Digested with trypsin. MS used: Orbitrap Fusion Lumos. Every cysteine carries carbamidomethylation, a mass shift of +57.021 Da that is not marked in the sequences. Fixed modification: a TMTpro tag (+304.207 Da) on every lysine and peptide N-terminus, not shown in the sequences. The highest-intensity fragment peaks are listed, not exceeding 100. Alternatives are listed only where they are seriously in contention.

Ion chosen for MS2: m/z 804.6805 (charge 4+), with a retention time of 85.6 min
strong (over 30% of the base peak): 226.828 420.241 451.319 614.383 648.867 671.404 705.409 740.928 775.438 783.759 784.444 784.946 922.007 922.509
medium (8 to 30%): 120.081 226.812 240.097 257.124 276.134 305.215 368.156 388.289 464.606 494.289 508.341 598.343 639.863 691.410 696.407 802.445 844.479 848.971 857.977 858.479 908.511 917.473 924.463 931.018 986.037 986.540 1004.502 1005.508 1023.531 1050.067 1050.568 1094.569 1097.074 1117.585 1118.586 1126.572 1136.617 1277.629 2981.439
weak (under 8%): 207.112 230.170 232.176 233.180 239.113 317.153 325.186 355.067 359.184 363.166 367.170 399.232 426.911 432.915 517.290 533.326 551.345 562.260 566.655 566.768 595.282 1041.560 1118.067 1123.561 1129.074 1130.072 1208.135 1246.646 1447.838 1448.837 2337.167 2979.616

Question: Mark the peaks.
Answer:
* 451.319 = y1
* 614.383 = y2
* 671.404 = y3
* 802.445 = y4
* 917.473 = y5
* 1004.502 = y6
* 1117.585 = y7
* 420.241 = b1
* 533.326 = b2
* 598.343 = b5(2+)
* 648.867 = b6(2+)
* 705.409 = b7(2+)
* 740.928 = b8(2+)
* 784.444 = b9(2+)
* 857.977 = b10(2+)
* 922.007 = b11(2+)
* 986.037 = b12(2+)
* 1050.067 = b13(2+)
* 639.863 = b6-18(2+)
* 696.407 = b7-18(2+)
* 775.438 = b9-18(2+)
* 848.971 = b10-18(2+)
* 1041.560 = b13-17(2+)
* 257.124 = internal-QQ
* 276.134 = internal-FQ
* 363.166 = internal-SFQ
* 120.081 = imm(F)
* 305.215 = tag ion
* 784.946 = b9(2+) M+1
* 858.479 = b10(2+) M+1
* 922.509 = b11(2+) M+1
* 986.540 = b12(2+) M+1
* 1005.508 = y6 M+1
* 1050.568 = b13(2+) M+1
* 1118.586 = y7 M+1

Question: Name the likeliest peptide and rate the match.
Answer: N(+0.98)LDDKTIASFQQQLSDMGYK
Probability correct: 99%
Alternative assignments: nothing close